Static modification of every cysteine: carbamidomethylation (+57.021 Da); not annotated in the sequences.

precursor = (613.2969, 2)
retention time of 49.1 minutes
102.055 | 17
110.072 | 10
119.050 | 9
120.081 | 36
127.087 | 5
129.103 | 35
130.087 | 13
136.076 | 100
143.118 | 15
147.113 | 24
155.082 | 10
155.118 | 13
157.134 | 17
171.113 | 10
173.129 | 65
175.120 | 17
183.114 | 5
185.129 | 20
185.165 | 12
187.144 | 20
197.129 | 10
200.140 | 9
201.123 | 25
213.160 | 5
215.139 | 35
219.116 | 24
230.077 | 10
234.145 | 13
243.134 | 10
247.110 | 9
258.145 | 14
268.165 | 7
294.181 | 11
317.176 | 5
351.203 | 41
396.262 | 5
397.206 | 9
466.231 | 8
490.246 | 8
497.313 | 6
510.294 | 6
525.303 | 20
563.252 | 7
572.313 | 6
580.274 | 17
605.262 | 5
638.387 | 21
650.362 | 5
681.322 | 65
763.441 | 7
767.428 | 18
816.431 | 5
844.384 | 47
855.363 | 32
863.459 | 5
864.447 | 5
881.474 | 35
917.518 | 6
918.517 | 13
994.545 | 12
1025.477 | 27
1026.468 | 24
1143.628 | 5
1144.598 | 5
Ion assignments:
- 175.120: y1
- 490.246: y3
- 605.262: y4
- 855.363: y6
- 1025.477: y8
- 201.123: b2
- 258.145: b3
- 183.114: b2-H2O
- 173.129: a2
- 102.055: imm E
- 136.076: imm Y
First choice: SLGLSYDWER [99%]
Calculated monoisotopic mass: 1224.5775 Da; Matched intensity: 28%; Backbone bonds with an ion: 6 of 9; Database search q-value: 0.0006
Probable co-eluting peptide: KPGIELENLYTNDGFK, 3+, precursor 613.32. Ions: y1 147.113, y2 294.181, y3 351.203, b4 396.262, y4 466.231, b5 525.303, y5 580.274, b6 638.387, y6 681.322, b7 767.428, y7 844.384, b8 881.474

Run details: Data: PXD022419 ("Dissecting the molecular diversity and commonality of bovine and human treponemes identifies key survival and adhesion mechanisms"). Sample details: organism: Treponema pedis; material: cell pellet. Enzyme used for proteolysis: trypsin. Recorded on Q Exactive.